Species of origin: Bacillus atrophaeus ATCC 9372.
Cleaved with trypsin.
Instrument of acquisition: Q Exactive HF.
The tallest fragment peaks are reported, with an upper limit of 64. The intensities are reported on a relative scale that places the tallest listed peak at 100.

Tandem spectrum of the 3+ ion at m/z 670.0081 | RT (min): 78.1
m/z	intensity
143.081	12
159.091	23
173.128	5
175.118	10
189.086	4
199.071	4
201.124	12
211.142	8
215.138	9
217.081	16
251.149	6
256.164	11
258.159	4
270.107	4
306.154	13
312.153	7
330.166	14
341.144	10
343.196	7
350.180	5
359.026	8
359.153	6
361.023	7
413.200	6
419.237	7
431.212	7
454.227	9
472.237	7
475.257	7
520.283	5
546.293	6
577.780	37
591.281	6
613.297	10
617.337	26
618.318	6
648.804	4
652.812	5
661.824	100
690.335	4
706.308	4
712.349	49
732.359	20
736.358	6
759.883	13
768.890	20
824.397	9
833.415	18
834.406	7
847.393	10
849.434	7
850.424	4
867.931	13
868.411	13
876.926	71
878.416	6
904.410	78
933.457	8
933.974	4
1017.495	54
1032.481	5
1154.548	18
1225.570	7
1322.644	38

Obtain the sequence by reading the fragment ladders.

Converting the precursor at m/z 670.0081 (3+) to neutral mass gives 2007.002 Da.

y series, read from the C-terminus, beginning at water plus a proton (19.018):
y1 175.118: +156.100 = R
y? 475.257: +300.139 = a gap that may be H + Y, or N + W (this step gives no order)
y? 546.293: +71.036 = A
y? 617.337: +71.044 = A
y? 732.359: +115.022 = D
y? 847.393: +115.034 = D
y? 904.410: +57.017 = G
y? 1017.495: +113.085 = L/I
y? 1154.548: +137.053 = H
y? 1225.570: +71.022 = A
From the last y ion up to MH+: 782.44 = a gap, not read here

The b ions, taken from the N-terminus, build up from a proton (1.007):
b2 143.081: +142.074 = tentatively A + A
b3 256.164: +113.083 = L/I
b4 343.196: +87.032 = S
b5 472.237: +129.041 = E

Given the precursor mass, the b ion at 472.237 and the y ion at 1225.570 break bonds that are 311.21 apart: a gap, not read here

These steps get as far as [142.074 Da]LSE[311.21 Da]AHLGDDAA[300.139 Da]R, leaving the gaps open. I and L are not distinguished.

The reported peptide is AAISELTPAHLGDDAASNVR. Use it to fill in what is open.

142.074: AA, 142.074 by calculation
311.21: LTP, 311.185 by calculation
300.139: SNV, 300.143 by calculation
Its calculated mass is 2007.002 Da, and the precursor gives 2007.002.

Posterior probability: 99%
Peak assignments:
143.081 b2+
173.128 int(IS-CO)
175.118 y1+
189.086 int(SE-CO)
199.071 int(SE-H2O)
201.124 int(IS)
215.138 int(LT)
217.081 int(SE)
251.149 int(HL)
256.164 b3+
306.154 int(PAH)
312.153 int(ISE-H2O)
330.166 int(ISE)
343.196 b4+
419.237 int(PAHL)
431.212 int(SELT)
454.227 b5-H2O+
472.237 b5+
475.257 y4+
546.293 y5+
577.780 y11++
613.297 y12++
617.337 y6+
652.812 y13-H2O++
661.824 y13++
712.349 y14++
732.359 y7+
759.883 y15-H2O++
768.890 y15++
824.397 y16-H2O++
833.415 y16++
847.393 y8+
868.411 y17-NH3++
876.926 y17++
904.410 y9+
933.457 y18++
1017.495 y10+
1154.548 y11+
1225.570 y12+
1322.644 y13+